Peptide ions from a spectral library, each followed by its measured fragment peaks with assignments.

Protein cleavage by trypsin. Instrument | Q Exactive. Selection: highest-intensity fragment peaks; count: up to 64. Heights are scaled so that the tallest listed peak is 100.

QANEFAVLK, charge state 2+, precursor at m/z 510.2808
[101.0700, 17] (a1)
[102.0556, 22] (immonium E)
[110.0603, 6]
[112.0118, 6]
[115.0869, 6]
[120.0812, 61] (immonium F)
[129.1025, 85] (y1-H2O)
[130.0867, 60] (y1-NH3)
[136.0761, 17]
[143.0818, 10]
[143.1182, 15] (AV-CO internal)
[147.1131, 100] (y1)
[154.0973, 22]
[155.0819, 65]
[157.1335, 46]
[169.0977, 6]
[169.1341, 12]
[171.1130, 6] (AV internal)
[175.1192, 16]
[182.0928, 23] (b2-H2O)
[183.0770, 24] (b2-NH3)
[185.1290, 50]
[200.1030, 25] (b2)
[219.1131, 27] (FA internal)
[234.1451, 20]
[242.1862, 11] (y2-H2O)
[244.0929, 22] (NE internal)
[260.1968, 84] (y2)
[297.1194, 31] (b3-NH3)
[318.1810, 12] (FAV internal)
[322.1871, 18]
[328.1292, 12]
[343.2090, 26]
[348.1544, 11] (EFA internal)
[359.2663, 21] (y3)
[390.2102, 6]
[391.1604, 18] (NEF internal)
[425.1788, 16] (b4-H2O)
[426.1650, 16] (b4-NH3)
[430.3037, 29] (y4)
[433.2654, 7]
[445.1700, 7]
[446.2243, 21]
[462.1974, 15] (ANEF internal)
[489.2771, 15]
[528.2150, 7]
[544.2465, 6]
[572.2466, 25] (b5-H2O)
[573.2324, 7] (b5-NH3)
[577.3693, 17] (y5)
[602.3633, 8]
[643.2834, 72] (b6-H2O)
[648.3676, 7]
[649.3660, 18]
[652.3079, 7]
[706.4143, 8] (y6)
[723.3405, 20]
[742.3479, 29] (b7-H2O)
[820.4566, 6] (y7)
[833.4933, 8]
[836.4177, 15]
[877.4994, 7]
[904.5267, 7]
[1001.5332, 12]
Assignment confidence: 0.99

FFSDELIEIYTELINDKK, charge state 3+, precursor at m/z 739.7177
[102.0537, 3] (immonium E)
[120.0813, 100] (immonium F)
[129.1027, 7] (y1-H2O)
[136.0759, 8] (immonium Y)
[147.4529, 1]
[162.5759, 1]
[175.0708, 1] (SD-CO internal)
[199.1807, 2]
[203.0665, 7] (SD internal)
[205.1009, 4]
[215.1390, 3] (EL-CO internal)
[226.1199, 1]
[243.1335, 7] (EL internal)
[245.0771, 5] (DE internal)
[267.1492, 29] (a2)
[274.1185, 3]
[275.2080, 6] (y2)
[295.1445, 5] (b2)
[302.1133, 3]
[304.1152, 2]
[332.1094, 17] (SDE internal)
[343.1627, 1]
[344.1831, 1]
[351.7556, 1]
[356.2186, 3] (ELI internal)
[358.1638, 5]
[369.9523, 1]
[373.1498, 2]
[399.1873, 1]
[427.1819, 3]
[445.1950, 12]
[479.1785, 1] (FSDE internal)
[504.2761, 6] (y4)
[507.2512, 2]
[527.4709, 1]
[546.9511, 1]
[617.3590, 7] (y5)
[618.2820, 1]
[659.3289, 1]
[687.3207, 3]
[730.4405, 5] (y6)
[859.4675, 2] (y7)
[960.5296, 7] (y8)
[1009.5112, 2]
[1107.5763, 2]
[1108.5566, 2]
[1123.5844, 9] (y9)
[1124.6055, 3]
[1180.1018, 2]
[1236.6860, 2] (y10)
[1348.6875, 2] (y11-NH3)
[1365.7039, 6] (y11)
[1478.7913, 2] (y12)
[2003.4137, 2]
Assignment confidence: 0.99

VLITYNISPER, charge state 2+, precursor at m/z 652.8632
[102.0549, 3] (immonium E)
[110.0714, 9]
[120.0808, 3]
[129.1021, 20]
[130.0858, 3]
[136.0756, 17] (immonium Y)
[142.1221, 2]
[147.1122, 6]
[157.0965, 8]
[175.1183, 18] (y1)
[185.1642, 59] (a2)
[187.1433, 6] (IT-CO internal)
[197.1288, 2] (IT-H2O internal)
[199.1064, 2] (PE-CO internal)
[199.1794, 7] (LI-CO internal)
[200.1380, 4] (NI-CO internal)
[213.1593, 62] (b2)
[215.1388, 11] (IT internal)
[218.1491, 2]
[227.1014, 4] (PE internal)
[227.1748, 3] (LI internal)
[228.1335, 2] (NI internal)
[237.1226, 8] (TY-CO internal)
[265.1168, 5] (TY internal)
[278.1125, 5] (YN internal)
[281.2225, 2]
[285.2275, 2]
[305.1804, 3]
[326.2439, 3] (b3)
[328.2215, 2] (LIT internal)
[341.1796, 2]
[346.1750, 2]
[360.1904, 2]
[366.1218, 5]
[379.1596, 6] (TYN internal)
[384.1860, 15] (y3-NH3)
[401.2131, 9] (y3)
[409.2805, 2] (b4-H2O)
[427.2898, 3] (b4)
[437.1565, 2]
[437.2395, 2]
[442.3503, 3]
[444.2111, 2]
[471.2184, 6] (y4-NH3)
[475.2235, 2]
[488.2460, 26] (y4)
[492.2418, 3] (ITYN internal)
[508.1939, 2]
[531.2767, 10]
[574.3090, 3]
[601.3318, 14] (y5)
[606.3292, 2]
[687.3693, 2] (b6-NH3)
[698.3387, 3] (y6-NH3)
[715.3705, 40] (y6)
[730.4038, 7]
[833.4344, 2]
[878.4319, 53] (y7)
[935.4542, 6]
[962.4551, 3] (y8-NH3)
[979.4802, 100] (y8)
[1077.4956, 3]
[1092.5654, 62] (y9)
[1205.6394, 3] (y10)
Assignment confidence: 0.99